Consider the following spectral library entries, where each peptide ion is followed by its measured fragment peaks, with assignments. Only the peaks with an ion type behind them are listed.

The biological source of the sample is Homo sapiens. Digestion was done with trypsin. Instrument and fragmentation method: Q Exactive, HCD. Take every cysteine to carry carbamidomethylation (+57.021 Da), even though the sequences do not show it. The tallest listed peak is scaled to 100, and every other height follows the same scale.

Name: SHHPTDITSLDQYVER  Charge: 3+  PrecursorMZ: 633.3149
136.08	17	Y immonium
173.13	18	int(SL-CO)
175.12	42	y1+
201.13	19	int(SL)
216.10	19	int(DQ-CO)
225.10	27	b2+
229.12	11	int(DI)
244.10	16	int(DQ)
338.15	39	b6++
344.15	23	b3-H2O+
362.16	40	b3+
394.69	15	b7++
403.23	24	y3+
436.21	22	b8-H2O++
445.22	13	b8++
479.73	20	b9-H2O++
566.31	42	y4+
675.28	38	b6+
677.33	23	y5-NH3+
694.36	49	y5+
788.37	24	b7+
809.39	100	y6+
871.41	14	b8-H2O+
922.48	29	y7+
958.44	19	b9-H2O+
976.47	11	b9+
1009.50	54	y8+
1110.55	17	y9+
Match probability: 99%